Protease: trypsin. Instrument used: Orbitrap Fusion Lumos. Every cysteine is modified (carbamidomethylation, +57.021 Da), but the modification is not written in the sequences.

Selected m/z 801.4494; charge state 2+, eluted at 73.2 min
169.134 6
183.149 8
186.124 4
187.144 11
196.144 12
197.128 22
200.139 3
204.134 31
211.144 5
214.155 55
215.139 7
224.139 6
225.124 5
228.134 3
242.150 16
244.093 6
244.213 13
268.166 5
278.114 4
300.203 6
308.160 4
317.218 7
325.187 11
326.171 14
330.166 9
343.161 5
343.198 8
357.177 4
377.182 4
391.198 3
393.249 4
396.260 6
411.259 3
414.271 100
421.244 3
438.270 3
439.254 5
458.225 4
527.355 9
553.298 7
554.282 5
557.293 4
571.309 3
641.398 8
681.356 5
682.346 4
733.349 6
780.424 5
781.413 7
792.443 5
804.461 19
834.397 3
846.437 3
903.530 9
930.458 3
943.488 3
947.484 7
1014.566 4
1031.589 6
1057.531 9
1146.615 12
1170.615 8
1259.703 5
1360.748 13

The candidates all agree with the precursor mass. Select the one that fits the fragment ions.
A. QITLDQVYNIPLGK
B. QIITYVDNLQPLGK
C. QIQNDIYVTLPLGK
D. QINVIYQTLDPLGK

Answer: A (QITLDQVYNIPLGK). b and y ions with a match: 14 for A, 7 for B, 6 for C and 5 for D.

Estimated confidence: 99%
Interpreted peaks:
183.149 → int IP-CO
186.124 → y2-H2O
187.144 → int IT-CO
197.128 → int IT-H2O
200.139 → int QV-CO
204.134 → y2
211.144 → int IP
214.155 → a2
215.139 → int IT
224.139 → b2-H2O
225.124 → b2-NH3
228.134 → int QV
242.150 → b2
244.093 → int DQ
268.166 → int PLG
278.114 → int YN
317.218 → y3
325.187 → b3-H2O
326.171 → b3-NH3
330.166 → int TLD
343.161 → int DQV
343.198 → b3
357.177 → int LDQ
377.182 → int VYN
391.198 → int QVY
396.260 → y4-H2O
414.271 → y4
438.270 → b4-H2O
439.254 → b4-NH3
458.225 → int TLDQ
527.355 → y5
553.298 → b5-H2O
554.282 → b5-NH3
571.309 → b5
641.398 → y6
681.356 → b6-H2O
682.346 → b6-NH3
780.424 → b7-H2O
781.413 → b7-NH3
792.443 → precursor-H2O^2+
804.461 → y7
903.530 → y8
943.488 → b8-H2O
1014.566 → y9-NH3
1031.589 → y9
1057.531 → b9-H2O
1146.615 → y10
1170.615 → b10-H2O
1259.703 → y11
1360.748 → y12